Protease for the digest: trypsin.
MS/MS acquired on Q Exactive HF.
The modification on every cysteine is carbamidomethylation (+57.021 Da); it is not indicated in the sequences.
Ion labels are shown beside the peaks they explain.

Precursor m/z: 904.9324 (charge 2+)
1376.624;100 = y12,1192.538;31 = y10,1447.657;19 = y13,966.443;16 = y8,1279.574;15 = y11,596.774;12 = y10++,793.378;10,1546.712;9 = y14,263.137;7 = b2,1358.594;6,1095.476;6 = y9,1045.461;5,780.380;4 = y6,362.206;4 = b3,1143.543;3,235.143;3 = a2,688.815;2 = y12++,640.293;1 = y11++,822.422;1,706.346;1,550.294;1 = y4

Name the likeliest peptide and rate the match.
1) VYVAPSPEGETEEVFR (prob. 99%)

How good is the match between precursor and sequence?
Since the calculated m/z is 904.9387, the error works out to -7.0 ppm.

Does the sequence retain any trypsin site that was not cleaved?
Missed sites: 0.